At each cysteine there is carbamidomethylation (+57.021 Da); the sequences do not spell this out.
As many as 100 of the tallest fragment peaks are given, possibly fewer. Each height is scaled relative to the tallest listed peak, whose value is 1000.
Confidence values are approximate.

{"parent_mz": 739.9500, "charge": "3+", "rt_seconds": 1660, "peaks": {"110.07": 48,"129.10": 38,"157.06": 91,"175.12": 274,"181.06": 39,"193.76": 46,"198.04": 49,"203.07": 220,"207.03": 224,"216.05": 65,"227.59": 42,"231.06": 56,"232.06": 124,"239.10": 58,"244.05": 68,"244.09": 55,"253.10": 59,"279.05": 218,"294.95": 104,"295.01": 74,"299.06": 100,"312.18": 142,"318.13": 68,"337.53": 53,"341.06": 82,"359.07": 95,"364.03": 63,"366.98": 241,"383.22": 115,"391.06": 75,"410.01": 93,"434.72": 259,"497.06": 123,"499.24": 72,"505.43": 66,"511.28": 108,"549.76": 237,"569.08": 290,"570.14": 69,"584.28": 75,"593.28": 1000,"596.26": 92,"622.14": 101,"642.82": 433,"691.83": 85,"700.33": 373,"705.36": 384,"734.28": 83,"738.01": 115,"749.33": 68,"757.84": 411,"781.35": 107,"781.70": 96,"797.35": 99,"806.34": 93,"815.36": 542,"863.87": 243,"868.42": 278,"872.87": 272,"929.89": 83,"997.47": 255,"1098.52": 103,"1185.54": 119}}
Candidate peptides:
- EDDNDDDDVSTEYGHQAHR 90%
Chemical formula: C87H124N28O41 | Calculated mass: 2216.8479 Da | Error: -8.9 ppm | Protein match: Sarcoplasmic reticulum histidine-rich calcium-binding protein (HRC, P23327)
Peak assignments: y10^2 = 593.28, y14^2 = 815.36, y11^2 = 642.82, y13^2 = 757.84, y6 = 705.36, y12^2 = 700.33, y7 = 868.42, y1 = 175.12, y15^2 = 872.87, y7^2 = 434.72, y8 = 997.47, y15-18^2 = 863.87, y9^2 = 549.76, internal DD-28 = 203.07, y2 = 312.18, y10 = 1185.54, y3 = 383.22, y4 = 511.28, y9 = 1098.52, y14-18^2 = 806.34, y16^2 = 929.89, precursor-17^3 = 734.28, y10-18^2 = 584.28, y8^2 = 499.24, y13-17^2 = 749.33, internal STE = 318.13, internal DD = 231.06, immonium H = 110.07

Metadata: Biological source: Homo sapiens. The data were collected using HCD fragmentation.